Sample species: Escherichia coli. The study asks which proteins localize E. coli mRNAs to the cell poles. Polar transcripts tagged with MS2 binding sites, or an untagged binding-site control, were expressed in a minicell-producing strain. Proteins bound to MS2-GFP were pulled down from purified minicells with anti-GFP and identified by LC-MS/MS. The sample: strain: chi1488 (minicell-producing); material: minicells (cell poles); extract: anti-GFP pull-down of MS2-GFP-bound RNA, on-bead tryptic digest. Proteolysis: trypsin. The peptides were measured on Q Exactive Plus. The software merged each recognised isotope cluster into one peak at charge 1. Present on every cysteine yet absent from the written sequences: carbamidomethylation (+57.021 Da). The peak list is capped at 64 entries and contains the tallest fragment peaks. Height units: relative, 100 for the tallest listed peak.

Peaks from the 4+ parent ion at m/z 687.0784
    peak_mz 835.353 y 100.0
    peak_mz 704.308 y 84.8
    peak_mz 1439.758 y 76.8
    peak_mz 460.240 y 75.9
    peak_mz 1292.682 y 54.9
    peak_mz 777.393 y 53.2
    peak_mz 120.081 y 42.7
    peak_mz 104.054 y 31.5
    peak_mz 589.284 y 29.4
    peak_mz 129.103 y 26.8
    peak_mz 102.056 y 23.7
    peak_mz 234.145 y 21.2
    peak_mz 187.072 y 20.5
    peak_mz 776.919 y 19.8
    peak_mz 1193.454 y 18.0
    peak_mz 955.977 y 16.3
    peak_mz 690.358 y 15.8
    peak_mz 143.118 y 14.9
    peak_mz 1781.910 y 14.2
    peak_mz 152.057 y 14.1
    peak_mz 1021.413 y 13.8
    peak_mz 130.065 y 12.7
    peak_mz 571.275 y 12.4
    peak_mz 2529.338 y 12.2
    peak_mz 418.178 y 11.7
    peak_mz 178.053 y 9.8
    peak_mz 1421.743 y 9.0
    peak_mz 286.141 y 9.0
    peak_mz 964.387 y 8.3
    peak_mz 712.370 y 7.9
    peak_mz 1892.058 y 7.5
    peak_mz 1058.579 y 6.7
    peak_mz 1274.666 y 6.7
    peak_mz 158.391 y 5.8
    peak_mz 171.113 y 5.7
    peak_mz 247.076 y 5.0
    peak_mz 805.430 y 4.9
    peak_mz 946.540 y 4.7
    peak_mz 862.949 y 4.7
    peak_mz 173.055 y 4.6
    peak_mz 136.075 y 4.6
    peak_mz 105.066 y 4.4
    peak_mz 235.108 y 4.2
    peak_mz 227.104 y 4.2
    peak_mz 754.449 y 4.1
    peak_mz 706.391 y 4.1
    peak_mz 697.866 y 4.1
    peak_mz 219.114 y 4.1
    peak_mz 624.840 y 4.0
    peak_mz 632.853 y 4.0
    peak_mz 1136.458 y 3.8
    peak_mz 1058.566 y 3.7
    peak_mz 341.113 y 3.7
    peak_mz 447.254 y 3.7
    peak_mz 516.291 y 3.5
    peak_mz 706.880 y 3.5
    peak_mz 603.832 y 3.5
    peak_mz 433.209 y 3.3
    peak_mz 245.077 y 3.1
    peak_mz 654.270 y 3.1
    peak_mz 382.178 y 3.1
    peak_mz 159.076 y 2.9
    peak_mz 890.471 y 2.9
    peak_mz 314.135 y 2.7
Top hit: GLKDTSKQTVYAFLGDGEMDEPESK (99%)
Elemental formula: C118H185N29O44S
Explained intensity: 80%
Bond coverage: 13 of 24
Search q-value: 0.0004
From protein: Pyruvate dehydrogenase E1 component (aceE, P0AFG9)
Neutral mass: 2744.284 Da
Explained peaks: {"234.15": "y2", "460.24": "y4", "589.28": "y5", "704.31": "y6", "835.35": "y7", "418.18": "y7++", "964.39": "y8", "1021.41": "y9", "1136.46": "y10", "1193.45": "y11", "171.11": "b2", "1058.58": "b10", "1292.68": "b12", "1439.76": "b13", "776.92": "b14++", "805.43": "b15++", "862.95": "b16++", "1781.91": "b17", "955.98": "b18++", "129.10": "y1-H2O", "571.28": "y5-H2O", "286.14": "y5-H2O++", "1274.67": "b12-H2O", "1421.74": "b13-H2O", "143.12": "a2", "159.08": "internal GE-CO", "173.06": "internal GD", "187.07": "internal GE", "219.11": "internal AF", "227.10": "internal EP", "235.11": "internal YA", "245.08": "internal DE", "247.08": "internal MD", "314.14": "internal PES", "382.18": "internal YAF", "433.21": "internal FLGD", "102.06": "E immonium", "104.05": "M immonium", "120.08": "F immonium", "136.08": "Y immonium"}